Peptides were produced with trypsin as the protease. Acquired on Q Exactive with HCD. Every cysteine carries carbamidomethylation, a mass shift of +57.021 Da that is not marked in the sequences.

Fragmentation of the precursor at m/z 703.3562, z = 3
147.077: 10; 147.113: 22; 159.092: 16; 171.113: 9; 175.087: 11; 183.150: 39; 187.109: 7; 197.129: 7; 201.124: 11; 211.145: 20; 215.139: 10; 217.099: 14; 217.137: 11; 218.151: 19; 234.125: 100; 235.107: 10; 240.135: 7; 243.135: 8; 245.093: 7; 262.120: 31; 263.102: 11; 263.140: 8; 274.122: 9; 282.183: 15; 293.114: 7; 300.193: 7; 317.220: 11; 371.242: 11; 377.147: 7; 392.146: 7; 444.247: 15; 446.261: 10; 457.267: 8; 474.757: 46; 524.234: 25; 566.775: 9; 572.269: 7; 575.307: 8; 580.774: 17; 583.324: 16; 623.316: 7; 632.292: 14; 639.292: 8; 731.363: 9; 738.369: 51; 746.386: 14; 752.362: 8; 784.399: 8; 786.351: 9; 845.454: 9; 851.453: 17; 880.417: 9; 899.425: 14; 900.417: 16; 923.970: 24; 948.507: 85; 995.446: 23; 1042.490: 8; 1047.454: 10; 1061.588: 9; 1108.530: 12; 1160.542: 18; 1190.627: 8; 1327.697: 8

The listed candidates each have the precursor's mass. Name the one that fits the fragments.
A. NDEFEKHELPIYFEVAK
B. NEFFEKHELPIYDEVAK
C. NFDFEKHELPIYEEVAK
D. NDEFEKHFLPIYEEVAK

Answer: C
Matched ions (b and y): 4 for A, 4 for B, 19 for C and 14 for D.

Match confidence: 99%
Assigned peaks:
m/z 147.113: y1
m/z 218.151: y2
m/z 317.220: y3
m/z 446.261: y4
m/z 575.307: y5
m/z 738.369: y6
m/z 851.453: y7
m/z 948.507: y8
m/z 474.757: y8²⁺
m/z 1061.588: y9
m/z 1190.627: y10
m/z 1327.697: y11
m/z 923.970: y15²⁺
m/z 262.120: b2
m/z 377.147: b3
m/z 1047.454: b8
m/z 524.234: b8²⁺
m/z 1160.542: b9
m/z 580.774: b9²⁺
m/z 201.124: y2-NH3
m/z 300.193: y3-NH3
m/z 245.093: b2-NH3
m/z 234.125: a2
m/z 171.113: int(VA)
m/z 183.150: int(LP-CO)
m/z 211.145: int(LP)
m/z 215.139: int(EL-CO)
m/z 235.107: int(FD-CO)
m/z 243.135: int(EL)
m/z 263.102: int(FD)
m/z 293.114: int(YE)
m/z 392.146: int(DFE)
m/z 632.292: int(PIYEE)
m/z 731.363: int(PIYEEV)